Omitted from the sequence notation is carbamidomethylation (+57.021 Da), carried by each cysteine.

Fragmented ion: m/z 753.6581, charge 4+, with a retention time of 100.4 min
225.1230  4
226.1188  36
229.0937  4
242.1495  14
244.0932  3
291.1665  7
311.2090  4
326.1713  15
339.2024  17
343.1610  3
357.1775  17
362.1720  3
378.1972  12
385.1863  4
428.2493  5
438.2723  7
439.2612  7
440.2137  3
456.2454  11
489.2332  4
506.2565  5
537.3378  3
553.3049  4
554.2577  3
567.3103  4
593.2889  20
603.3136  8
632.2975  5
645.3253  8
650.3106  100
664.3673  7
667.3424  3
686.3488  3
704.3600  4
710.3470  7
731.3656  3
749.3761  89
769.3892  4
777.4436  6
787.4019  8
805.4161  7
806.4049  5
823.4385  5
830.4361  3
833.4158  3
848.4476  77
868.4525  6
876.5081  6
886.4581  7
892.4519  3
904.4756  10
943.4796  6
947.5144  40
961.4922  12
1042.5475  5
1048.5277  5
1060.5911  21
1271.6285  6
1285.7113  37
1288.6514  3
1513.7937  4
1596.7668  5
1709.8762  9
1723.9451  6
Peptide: LQDVFTTVGVNNPIDLPQIVVVGSQSSGK (high, 99%)
PTMs: none
Theoretical neutral mass: 3010.5975 Da
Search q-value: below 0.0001
Measured neutral mass: 3010.603 Da
Ion assignments:
291.1665,y3
378.1972,y4
506.2565,y5
593.2889,y6
650.3106,y7
749.3761,y8
848.4476,y9
947.5144,y10
1060.5911,y11
1285.7113,y13
1723.9451,y17
242.1495,b2
357.1775,b3
456.2454,b4
603.3136,b5
704.3600,b6
805.4161,b7
904.4756,b8
961.4922,b9
1288.6514,b12
489.2332,y5-NH3
632.2975,y7-H2O
731.3656,y8-H2O
830.4361,y9-H2O
225.1230,b2-NH3
686.3488,b6-H2O
787.4019,b7-H2O
886.4581,b8-H2O
943.4796,b9-H2O
1042.5475,b10-H2O
1271.6285,b12-NH3
1709.8762,b16-NH3
428.2493,a4
226.1188,int PQ
229.0937,int NN
244.0932,int QD
326.1713,int PID
339.2024,int LPQ
343.1610,int QDV
362.1720,int DVF
438.2723,int PQIV
440.2137,int NPID
537.3378,int PQIVV
664.3673,int PIDLPQ

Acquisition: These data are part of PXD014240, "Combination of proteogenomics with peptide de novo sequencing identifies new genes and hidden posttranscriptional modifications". The sample was obtained from Sordaria macrospora. Sample conditions: strain: R19027 (wild type); genotype: wild type; genome: PRJNA391581; material: mycelium; time: 7 days; medium: BMM liquid medium; method: trypsin digestion, pH 8. Enzymatic digestion was performed using trypsin.